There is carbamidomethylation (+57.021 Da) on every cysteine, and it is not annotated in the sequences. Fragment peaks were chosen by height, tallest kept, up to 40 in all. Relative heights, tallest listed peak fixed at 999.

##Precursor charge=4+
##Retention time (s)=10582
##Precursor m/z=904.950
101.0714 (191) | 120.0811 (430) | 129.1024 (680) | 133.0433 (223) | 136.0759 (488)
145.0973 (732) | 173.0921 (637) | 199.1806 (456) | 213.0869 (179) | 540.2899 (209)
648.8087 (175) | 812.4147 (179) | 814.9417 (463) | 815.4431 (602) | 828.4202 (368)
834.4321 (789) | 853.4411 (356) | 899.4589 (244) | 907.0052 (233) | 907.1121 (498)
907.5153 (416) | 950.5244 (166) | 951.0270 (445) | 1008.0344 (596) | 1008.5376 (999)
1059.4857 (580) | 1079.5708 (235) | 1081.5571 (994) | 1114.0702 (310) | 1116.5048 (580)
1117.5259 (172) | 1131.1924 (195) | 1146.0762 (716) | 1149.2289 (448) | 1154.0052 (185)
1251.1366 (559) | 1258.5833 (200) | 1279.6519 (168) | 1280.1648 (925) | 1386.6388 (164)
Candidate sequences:
1. TAAQKAQEACGPLEM(ox)DSALSVVQNLEKDLQEVK (very likely)
Modifications: oxidation on M15
Intensity explained: 66%
Bond coverage: 12 of 32
Taxon: Homo sapiens
Neutral mass: 3615.771 Da
Peaks accounted for:
1008.5376 y_18++ isotope
1081.5571 y_19++
834.4321 y_22+++
145.0973 a_2
1146.0762 y_20++
129.1024 y_1-H2O
173.0921 b_2
815.4431 y_14++ isotope
1008.0344 y_18++
1059.4857 b_10
1116.5048 b_11
1251.1366 y_22++
814.9417 y_14++
828.4202 b_8
853.4411 y_23+++
1114.0702 y_20-CH4SO++
899.4589 b_9
907.0052 y_16++
133.0433 immonium C(cam)
1258.5833 b_24++
101.0714 immonium Q
1279.6519 y_23++
950.5244 y_17++

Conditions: Material from Homo sapiens was analysed. For digestion, trypsin was used. Frag. method: HCD.